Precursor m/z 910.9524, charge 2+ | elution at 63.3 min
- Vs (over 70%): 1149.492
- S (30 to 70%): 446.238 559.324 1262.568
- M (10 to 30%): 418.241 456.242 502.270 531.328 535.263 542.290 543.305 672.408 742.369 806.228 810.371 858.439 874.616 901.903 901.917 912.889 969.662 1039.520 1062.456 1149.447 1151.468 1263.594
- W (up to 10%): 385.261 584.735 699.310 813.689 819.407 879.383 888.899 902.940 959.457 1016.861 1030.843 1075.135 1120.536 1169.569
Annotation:
- y9+, 959.457
- y10+, 1062.456
- y11+, 1149.492
- y12+, 1262.568
- b4+, 446.238
- b5+, 559.324
- b6+, 672.408
- y15-NH3++, 810.371
- b5-NH3+, 542.290
- a5+, 531.328
Rank 1: IANFLISCYDASTGAFK (probable, 90%)
Formula: C83H125N19O25S; Monoisotopic mass: 1819.8815 Da; Precursor mass error: +4.8 ppm; Cleavages seen: 5 of 16; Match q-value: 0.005; Protein match: Geranylgeranyl transferase type II subunit beta (NEF87_000995, A0ABY6HMH2); Residues: 184-200; Measured neutral mass: 1819.890 Da; Residues whose order the peaks leave open: I1-F4, Y9-K17

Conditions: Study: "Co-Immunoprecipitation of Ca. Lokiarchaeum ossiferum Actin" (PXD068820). The analysed material came from Candidatus Lokiarchaeum ossiferum. Conditions of this sample: material: formaldehyde-crosslinked cell lysate; treatment: anti-Lokiactin antibody pull-down; extract: immunoprecipitation, on-bead digest. enzyme=trypsin. The instrument was timsTOF HT.